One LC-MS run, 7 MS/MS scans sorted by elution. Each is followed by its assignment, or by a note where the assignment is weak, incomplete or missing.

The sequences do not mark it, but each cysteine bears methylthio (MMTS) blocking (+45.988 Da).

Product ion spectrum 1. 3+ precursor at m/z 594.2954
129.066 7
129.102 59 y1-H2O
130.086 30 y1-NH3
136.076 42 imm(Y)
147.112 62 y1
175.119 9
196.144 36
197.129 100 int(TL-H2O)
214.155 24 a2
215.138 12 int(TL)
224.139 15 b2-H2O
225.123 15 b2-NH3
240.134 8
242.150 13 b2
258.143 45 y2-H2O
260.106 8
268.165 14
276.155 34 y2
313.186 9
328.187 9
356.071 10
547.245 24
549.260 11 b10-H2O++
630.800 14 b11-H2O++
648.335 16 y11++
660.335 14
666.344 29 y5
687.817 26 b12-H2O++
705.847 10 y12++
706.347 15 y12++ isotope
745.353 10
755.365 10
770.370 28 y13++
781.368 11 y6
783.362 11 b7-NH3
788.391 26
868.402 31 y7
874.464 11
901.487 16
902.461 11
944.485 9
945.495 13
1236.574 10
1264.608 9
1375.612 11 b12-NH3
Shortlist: {"QLEDGRTLSDYNIQ[Deamidated]K": 0.85, "QLEDGRTLSDYN[Deamidated]IQK": 0.10}
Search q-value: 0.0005

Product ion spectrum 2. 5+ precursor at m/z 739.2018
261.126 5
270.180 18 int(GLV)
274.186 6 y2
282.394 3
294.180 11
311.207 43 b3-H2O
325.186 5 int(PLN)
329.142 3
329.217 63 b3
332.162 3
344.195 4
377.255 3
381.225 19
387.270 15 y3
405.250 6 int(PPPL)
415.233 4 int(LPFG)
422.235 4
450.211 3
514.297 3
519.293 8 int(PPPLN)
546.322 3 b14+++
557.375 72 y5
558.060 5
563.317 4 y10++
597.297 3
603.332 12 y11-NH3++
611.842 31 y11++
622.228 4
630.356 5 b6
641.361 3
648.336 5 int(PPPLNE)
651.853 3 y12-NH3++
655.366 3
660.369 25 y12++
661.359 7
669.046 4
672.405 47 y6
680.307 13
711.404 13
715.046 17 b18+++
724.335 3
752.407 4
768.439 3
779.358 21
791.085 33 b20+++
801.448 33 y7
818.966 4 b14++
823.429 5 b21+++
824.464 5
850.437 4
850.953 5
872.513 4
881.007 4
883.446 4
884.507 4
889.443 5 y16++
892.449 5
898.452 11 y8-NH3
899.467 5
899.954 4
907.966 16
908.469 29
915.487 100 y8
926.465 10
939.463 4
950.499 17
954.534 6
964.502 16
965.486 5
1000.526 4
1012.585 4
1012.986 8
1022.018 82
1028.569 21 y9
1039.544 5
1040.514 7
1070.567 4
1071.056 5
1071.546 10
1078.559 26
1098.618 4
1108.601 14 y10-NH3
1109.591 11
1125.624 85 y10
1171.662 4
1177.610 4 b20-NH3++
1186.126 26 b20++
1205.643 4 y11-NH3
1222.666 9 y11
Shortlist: {"SKLPFGLVIRPYQHLYDDIDPPPLNEDGLIVR at M+2": 0.90}
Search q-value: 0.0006

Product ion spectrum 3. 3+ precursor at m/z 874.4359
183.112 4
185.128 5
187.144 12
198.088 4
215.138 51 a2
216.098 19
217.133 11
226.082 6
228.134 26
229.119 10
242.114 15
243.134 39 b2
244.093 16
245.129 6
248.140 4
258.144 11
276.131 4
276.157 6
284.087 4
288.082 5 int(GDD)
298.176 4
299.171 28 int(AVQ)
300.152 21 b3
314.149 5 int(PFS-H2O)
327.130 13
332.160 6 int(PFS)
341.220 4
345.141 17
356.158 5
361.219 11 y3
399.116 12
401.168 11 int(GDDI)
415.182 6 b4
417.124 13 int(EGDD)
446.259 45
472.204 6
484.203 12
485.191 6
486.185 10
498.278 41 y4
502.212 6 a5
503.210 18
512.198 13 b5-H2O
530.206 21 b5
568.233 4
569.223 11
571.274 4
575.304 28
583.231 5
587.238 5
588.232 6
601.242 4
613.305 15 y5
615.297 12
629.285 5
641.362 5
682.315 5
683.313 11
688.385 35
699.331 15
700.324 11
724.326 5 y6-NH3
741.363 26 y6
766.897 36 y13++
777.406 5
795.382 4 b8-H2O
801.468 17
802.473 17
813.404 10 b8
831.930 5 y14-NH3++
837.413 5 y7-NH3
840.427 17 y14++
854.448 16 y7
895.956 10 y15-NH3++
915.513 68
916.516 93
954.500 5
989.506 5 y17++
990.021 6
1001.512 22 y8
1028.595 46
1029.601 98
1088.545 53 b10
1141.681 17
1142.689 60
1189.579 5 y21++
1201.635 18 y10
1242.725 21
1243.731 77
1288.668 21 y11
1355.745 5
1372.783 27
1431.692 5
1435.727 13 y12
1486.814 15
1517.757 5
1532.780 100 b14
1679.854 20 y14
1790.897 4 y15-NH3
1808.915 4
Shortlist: {"LEGDDIAVQFPFSLSFLQDHSVR at M+1": 0.55, "LEGDDIAVQ[Deamidated]FPFSLSFLQDHSVR": 0.35}

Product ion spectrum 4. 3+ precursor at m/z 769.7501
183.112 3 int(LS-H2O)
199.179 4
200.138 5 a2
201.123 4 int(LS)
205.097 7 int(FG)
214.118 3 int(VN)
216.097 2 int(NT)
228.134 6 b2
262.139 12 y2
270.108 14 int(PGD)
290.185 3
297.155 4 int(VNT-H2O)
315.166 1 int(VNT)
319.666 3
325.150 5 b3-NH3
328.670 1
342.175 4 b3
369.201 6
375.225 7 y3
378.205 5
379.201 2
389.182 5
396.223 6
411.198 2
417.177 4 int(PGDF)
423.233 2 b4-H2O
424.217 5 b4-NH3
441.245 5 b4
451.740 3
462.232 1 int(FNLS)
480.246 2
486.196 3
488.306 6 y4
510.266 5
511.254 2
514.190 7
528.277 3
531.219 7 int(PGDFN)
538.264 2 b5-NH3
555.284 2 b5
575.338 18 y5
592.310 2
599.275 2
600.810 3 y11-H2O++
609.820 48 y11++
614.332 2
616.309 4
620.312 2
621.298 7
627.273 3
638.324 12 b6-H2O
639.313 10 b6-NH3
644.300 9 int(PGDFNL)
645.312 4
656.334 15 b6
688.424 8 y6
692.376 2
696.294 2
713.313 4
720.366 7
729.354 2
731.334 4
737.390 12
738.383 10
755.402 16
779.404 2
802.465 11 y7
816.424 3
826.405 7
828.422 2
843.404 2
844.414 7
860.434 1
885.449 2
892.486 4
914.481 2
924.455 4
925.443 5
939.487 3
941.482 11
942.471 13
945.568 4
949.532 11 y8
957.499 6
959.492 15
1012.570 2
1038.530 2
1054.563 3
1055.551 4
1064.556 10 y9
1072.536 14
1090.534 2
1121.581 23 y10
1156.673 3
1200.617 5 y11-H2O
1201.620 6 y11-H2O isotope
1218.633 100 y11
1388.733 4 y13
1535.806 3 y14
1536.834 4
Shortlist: {"QVNVNTIFGLPGDFNLSLLDK at M+3": 0.99}
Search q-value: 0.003

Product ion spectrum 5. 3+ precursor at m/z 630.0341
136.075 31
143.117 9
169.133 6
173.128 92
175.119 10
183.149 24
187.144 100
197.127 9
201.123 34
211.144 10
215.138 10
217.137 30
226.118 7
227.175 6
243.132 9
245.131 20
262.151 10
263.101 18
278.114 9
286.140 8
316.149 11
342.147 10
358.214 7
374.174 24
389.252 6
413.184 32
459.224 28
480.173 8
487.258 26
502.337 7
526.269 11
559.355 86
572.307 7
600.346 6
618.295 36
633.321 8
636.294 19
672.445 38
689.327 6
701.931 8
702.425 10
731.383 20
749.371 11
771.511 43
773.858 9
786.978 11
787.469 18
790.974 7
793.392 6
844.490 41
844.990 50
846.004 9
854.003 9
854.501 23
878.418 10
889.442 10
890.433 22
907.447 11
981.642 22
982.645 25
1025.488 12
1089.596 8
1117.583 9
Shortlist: no peptide assigned

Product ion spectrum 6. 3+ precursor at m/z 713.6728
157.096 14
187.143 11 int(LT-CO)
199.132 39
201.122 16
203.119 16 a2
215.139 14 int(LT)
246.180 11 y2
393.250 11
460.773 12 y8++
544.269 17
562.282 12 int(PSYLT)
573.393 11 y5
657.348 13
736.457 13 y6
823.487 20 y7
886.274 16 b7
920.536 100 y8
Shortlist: {"MVEDCFDAFLPSYLTIVK at M+2": 0.90}
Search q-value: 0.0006

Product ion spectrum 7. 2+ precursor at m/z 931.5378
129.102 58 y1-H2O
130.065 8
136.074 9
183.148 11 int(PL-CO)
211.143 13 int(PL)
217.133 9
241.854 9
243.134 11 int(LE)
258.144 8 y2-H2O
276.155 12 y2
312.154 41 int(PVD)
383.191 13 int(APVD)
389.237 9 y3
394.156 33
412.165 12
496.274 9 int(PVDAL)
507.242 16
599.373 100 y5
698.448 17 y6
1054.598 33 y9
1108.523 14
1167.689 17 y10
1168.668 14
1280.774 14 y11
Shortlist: {"AGAPVDALIN[Deamidated]QIVPLLEK": 0.70, "AGAPVDALINQ[Deamidated]IVPLLEK": 0.15}

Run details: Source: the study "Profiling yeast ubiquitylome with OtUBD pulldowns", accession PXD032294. Taxonomy: Saccharomyces cerevisiae. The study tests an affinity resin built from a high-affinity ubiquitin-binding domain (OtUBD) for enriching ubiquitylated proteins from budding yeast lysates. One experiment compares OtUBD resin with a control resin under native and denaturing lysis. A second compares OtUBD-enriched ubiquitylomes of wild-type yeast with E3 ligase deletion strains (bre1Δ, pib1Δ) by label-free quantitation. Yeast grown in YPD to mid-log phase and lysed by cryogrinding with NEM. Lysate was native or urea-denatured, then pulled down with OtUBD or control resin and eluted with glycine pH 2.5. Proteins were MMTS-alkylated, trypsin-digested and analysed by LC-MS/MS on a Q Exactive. Recorded for this sample: material: whole cell lysate, affinity pulldown eluate; medium: YPD; time: mid-exponential phase. Proteolysis: trypsin. Data acquired on Q Exactive.